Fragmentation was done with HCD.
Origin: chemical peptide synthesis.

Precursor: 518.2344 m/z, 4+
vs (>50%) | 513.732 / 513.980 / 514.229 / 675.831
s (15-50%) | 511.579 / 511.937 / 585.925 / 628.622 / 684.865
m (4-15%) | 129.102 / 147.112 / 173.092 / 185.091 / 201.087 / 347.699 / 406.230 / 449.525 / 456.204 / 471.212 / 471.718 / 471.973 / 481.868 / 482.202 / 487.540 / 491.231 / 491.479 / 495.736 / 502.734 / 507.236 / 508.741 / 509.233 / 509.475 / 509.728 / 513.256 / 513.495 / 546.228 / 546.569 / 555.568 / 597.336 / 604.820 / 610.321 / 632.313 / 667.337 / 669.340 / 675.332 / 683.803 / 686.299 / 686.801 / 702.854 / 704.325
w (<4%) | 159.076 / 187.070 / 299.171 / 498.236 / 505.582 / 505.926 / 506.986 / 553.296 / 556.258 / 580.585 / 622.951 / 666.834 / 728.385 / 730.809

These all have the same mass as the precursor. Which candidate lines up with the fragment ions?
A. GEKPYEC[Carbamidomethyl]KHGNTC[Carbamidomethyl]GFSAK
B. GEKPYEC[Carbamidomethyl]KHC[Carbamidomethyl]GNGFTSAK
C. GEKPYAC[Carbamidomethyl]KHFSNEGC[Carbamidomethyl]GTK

B fits best.

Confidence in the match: almost certain
Ions assigned: 129.102 y(1)-H2O, 147.112 y(1), 159.076 a(2), 187.070 b(2), 406.230 y(4), 449.525 b(11)^3, 456.204 y(12)^3, 471.212 y(9)^2, 471.718 y(16)^4, 471.973 y(16)^4 isotope, 487.540 b(12)^3, 513.732 parent-H2O^4, 513.980 parent-NH3^4, 514.229 parent-NH3^4 isotope, 553.296 y(5), 555.568 b(14)^3, 556.258 b(9)-H2O^2, 585.925 y(15)^3, 610.321 y(6), 628.622 y(16)^3, 683.803 y(12)^2, 704.325 b(6), 730.809 b(12)^2